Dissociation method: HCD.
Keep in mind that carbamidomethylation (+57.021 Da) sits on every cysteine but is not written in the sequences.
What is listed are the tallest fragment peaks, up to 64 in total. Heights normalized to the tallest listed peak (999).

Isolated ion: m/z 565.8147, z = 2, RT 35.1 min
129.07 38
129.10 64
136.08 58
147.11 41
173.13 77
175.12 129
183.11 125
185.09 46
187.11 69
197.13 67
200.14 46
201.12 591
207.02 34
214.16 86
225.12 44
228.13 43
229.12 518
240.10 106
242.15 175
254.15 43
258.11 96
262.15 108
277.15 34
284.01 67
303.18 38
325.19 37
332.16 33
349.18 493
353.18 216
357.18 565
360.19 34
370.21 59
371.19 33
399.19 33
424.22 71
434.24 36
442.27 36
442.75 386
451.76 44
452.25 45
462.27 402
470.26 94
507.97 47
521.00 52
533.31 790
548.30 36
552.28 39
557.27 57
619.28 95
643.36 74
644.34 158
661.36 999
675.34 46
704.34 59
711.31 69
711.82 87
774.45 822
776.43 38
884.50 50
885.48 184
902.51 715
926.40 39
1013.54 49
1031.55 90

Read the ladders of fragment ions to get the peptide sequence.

Precursor neutral mass is 1129.615 Da (m/z 565.8147, charge state 2+).

Take water plus a proton (19.018) as the start and read the y series from the C-terminus:
y1 175.12: +156.10 = R
y2 262.15: +87.03 = S
y3 349.18: +87.03 = S
y4 462.27: +113.09 = L/I
y5 533.31: +71.04 = A
y6 661.36: +128.05 = Q
y7 774.45: +113.09 = L/I
y8 902.51: +128.06 = Q
y9 1031.55: +129.04 = E
Gap from the last y ion to MH+: 99.07 = V

b series, read from the N-terminus, starting from a proton (1.007):
b2 229.12: +228.11 = possibly D + L/I, or E + V, or M + P (order not shown)
b3 357.18: +128.06 = Q
b4 470.26: +113.08 = L/I

The matched peptide reads VEQLQALSSR and has a calculated mass of 1129.609 Da. Note that the steps do not separate L from I.

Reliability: high, 99%
Explained peaks: 175.12 y1, 262.15 y2, 349.18 y3, 462.27 y4, 533.31 y5, 661.36 y6, 774.45 y7, 902.51 y8, 451.76 y8++, 1031.55 y9, 229.12 b2, 357.18 b3, 470.26 b4, 332.16 y3-NH3, 643.36 y6-H2O, 644.34 y6-NH3, 884.50 y8-H2O, 885.48 y8-NH3, 442.75 y8-H2O++, 1013.54 y9-H2O, 452.25 b4-H2O, 201.12 a2, 442.27 a4, 214.16 int QL-CO, 240.10 int EQ-H2O, 242.15 int QL, 258.11 int EQ, 353.18 int EQL-H2O, 370.21 int QLQ, 371.19 int EQL